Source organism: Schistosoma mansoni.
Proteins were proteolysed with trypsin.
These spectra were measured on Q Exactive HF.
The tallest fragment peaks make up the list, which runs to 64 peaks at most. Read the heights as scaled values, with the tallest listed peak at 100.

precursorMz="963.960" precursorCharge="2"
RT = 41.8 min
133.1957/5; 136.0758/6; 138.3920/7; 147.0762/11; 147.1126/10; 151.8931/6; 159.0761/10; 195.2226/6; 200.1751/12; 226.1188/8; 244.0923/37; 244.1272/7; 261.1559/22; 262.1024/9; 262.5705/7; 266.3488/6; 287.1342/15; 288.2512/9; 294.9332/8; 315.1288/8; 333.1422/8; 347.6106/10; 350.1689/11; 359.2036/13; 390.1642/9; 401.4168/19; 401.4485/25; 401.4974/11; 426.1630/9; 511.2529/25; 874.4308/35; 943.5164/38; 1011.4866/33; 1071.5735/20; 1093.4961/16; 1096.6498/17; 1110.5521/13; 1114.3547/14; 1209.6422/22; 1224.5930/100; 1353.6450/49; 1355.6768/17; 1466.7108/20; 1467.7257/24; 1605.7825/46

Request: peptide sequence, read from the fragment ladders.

The precursor ion at m/z 963.960 carries charge 2+, so its neutral mass is 1925.905 Da.

y series | from C-terminus | start H2O + H+ (19.018):
y1 147.1126: +128.0948 = K
y2 261.1559: +114.0433 = N
y4 511.2529: +250.0970 = tentatively S + Y, order unknown
y? 874.4308: +363.1779 = a gap, left open
y? 1011.4866: +137.0558 = H
y? 1110.5521: +99.0655 = V
y? 1224.5930: +114.0409 = maybe N, or G + G
y? 1353.6450: +129.0520 = E
y? 1466.7108: +113.0658 = L/I
Subtract the last y ion from the whole peptide (MH+): 460.20 = a gap, left open

Here is the b series, read from the N-terminus and starting from a proton (1.007):
b? 262.1024: +261.0951 = tentatively C(+57.02) + T, or F + N, or M(+15.99) + N, order unknown
b? 333.1422: +71.0398 = A

Across the two ladders, b 333.1422 to the complement of y 1466.7108: 128.07 = Q

Combined: [261.0951]AQLE[114.0409]VH[363.1779][250.0970]NK. These steps give only the mass of each gap. Each L may be isoleucine.

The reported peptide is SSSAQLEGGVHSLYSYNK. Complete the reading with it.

SSS accounts for the 261.0951 gap (calc. 261.096).
GG accounts for the 114.0409 gap (calc. 114.043).
SLY accounts for the 363.1779 gap (calc. 363.179).
SY accounts for the 250.0970 gap (calc. 250.095).
The whole peptide comes to 1925.912 Da, against 1925.905 measured.

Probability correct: 0.99
Annotated peaks: Y immonium = 136.0758 | a2 = 147.0762 | y1 = 147.1126 | SA internal = 159.0761 | b3-H2O = 244.0923 | y2-NH3 = 244.1272 | y2 = 261.1559 | b3 = 262.1024 | SAQ internal = 287.1342 | b4-H2O = 315.1288 | b4 = 333.1422 | y4 = 511.2529 | y7 = 874.4308 | y8 = 1011.4866 | y9 = 1110.5521 | y11 = 1224.5930 | y12 = 1353.6450 | y13 = 1466.7108 | y13 iso1 = 1467.7257